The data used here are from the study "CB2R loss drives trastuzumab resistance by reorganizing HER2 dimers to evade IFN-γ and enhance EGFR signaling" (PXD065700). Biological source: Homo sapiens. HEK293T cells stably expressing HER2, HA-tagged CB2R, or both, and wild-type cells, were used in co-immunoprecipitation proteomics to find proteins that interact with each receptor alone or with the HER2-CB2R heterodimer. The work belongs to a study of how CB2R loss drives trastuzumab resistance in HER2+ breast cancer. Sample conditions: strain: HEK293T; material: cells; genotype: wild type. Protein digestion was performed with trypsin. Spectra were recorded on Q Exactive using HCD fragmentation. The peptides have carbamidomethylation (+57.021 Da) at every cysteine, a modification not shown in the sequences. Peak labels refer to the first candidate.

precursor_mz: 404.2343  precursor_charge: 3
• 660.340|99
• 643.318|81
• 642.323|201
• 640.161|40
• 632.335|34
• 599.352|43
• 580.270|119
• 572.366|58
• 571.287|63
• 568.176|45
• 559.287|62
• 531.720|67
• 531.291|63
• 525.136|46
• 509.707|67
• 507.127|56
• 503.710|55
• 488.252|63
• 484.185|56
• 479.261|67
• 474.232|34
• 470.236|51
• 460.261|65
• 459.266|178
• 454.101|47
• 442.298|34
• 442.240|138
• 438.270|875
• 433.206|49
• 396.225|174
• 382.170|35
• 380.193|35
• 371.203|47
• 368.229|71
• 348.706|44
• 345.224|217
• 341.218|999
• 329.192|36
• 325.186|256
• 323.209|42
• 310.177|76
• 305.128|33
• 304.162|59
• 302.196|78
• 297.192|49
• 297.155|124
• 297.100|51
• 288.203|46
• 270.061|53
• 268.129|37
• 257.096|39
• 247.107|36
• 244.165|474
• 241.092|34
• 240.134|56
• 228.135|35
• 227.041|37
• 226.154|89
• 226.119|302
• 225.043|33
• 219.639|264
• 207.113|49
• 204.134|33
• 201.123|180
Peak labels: y4++ at 219.64, internal PQ at 226.12, y2-H2O at 226.15, internal QV at 228.14, y2 at 244.17, b3 at 297.16, y3-H2O at 323.21, internal PQV at 325.19, y3 at 341.22, a4 at 368.23, b4 at 396.23, y4 at 438.27, internal PQVY at 488.25, a5 at 531.29, b5 at 559.29, a6 at 632.34, b6-H2O at 642.32, b6 at 660.34
Best candidate: APQVYTIPPPK (0.99)
PTMs: none
Matched intensity: 60%
Backbone bonds with an ion: 7 of 10
Precursor neutral mass: 1209.681 Da